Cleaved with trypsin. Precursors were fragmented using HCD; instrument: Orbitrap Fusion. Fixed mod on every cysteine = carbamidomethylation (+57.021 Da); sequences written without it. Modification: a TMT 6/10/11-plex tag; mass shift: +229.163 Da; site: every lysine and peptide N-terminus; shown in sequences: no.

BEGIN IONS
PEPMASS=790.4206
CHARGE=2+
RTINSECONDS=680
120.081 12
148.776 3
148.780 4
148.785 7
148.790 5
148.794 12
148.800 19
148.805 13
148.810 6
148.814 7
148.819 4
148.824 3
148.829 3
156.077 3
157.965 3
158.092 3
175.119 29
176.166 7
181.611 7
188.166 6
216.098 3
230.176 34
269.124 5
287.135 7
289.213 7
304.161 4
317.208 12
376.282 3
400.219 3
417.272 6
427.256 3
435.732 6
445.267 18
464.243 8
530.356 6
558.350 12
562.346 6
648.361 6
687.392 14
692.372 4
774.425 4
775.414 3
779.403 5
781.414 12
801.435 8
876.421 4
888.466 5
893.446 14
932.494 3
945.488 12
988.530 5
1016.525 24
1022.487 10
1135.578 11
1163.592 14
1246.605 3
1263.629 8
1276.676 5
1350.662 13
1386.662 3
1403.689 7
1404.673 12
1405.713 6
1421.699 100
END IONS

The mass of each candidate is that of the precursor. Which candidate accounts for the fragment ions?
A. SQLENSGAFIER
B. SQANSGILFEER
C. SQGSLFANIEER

Candidate A. Ion matches (b and y): 19 for A, 8 for B and 8 for C.

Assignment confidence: very strong
Ion assignments: {"immonium F": 120.081, "y1-NH3": 158.092, "y1": 175.119, "internal-SGA": 216.098, "y2-NH3": 287.135, "y2": 304.161, "b1": 317.208, "y3-NH3": 400.219, "a2": 417.272, "b2-H2O": 427.256, "b2": 445.267, "a3": 530.356, "b3": 558.350, "b4": 687.392, "y6": 692.372, "y7": 779.403, "p-H2O²⁺": 781.414, "b5": 801.435, "y8-NH3": 876.421, "b6": 888.466, "y8": 893.446, "b7": 945.488, "a8": 988.530, "b8": 1016.525, "y9": 1022.487, "y10": 1135.578, "b9": 1163.592, "y11-NH3": 1246.605, "y11": 1263.629, "b10": 1276.676, "b11": 1405.713}